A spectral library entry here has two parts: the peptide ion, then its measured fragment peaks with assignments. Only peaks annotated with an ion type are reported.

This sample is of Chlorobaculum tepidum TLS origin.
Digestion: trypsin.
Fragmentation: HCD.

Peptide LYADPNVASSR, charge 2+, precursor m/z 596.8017
* 207.113,2 int YA-CO
* 212.103,4 int PN
* 235.108,2 int YA
* 245.127,1 y2-NH3
* 249.160,42 a2
* 277.155,19 b2
* 311.171,2 int PNV
* 327.131,2 int DPN
* 348.192,3 b3
* 350.136,5 int YAD
* 365.697,9 y7 2+
* 420.220,9 y4
* 463.220,2 b4
* 519.291,3 y5
* 616.308,2 y6-NH3
* 633.332,5 y6
* 713.358,3 y7-NH3
* 730.385,100 y7
* 845.412,14 y8
* 916.448,39 y9
* 1079.513,5 y10
Conf.: almost certain, 99%

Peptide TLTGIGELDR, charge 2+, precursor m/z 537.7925
* 187.144,99 a2
* 197.129,4 b2-H2O
* 215.139,33 b2
* 228.134,14 int GIG
* 254.150,4 int LTG-H2O
* 272.161,3 int LTG
* 273.119,3 y2-NH3
* 316.187,3 b3
* 355.198,10 b4-H2O
* 373.208,4 b4
* 403.230,10 y3
* 421.722,4 y8-H2O 2+
* 528.785,3 precursor-H2O 2+
* 532.271,6 y4
* 589.294,51 y5
* 702.377,15 y6
* 759.399,44 y7
* 842.437,6 y8-H2O
* 860.446,100 y8
Conf.: almost certain, 99%

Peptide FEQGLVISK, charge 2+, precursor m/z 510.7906
* 215.139,7 y4-NH3 2+
* 216.134,6 y2-H2O
* 234.145,49 y2
* 249.123,100 a2
* 270.181,16 int GLV
* 277.118,34 b2
* 299.172,15 int QGL
* 363.730,8 y7-H2O 2+
* 398.240,14 int QGLV
* 405.177,5 b3
* 446.297,23 y4
* 462.199,4 b4
* 559.379,5 y5
* 616.402,43 y6
* 726.449,13 y7-H2O
* 727.433,42 y7-NH3
* 744.459,44 y7
* 855.494,8 y8-H2O
* 873.501,17 y8
Conf.: almost certain, 99%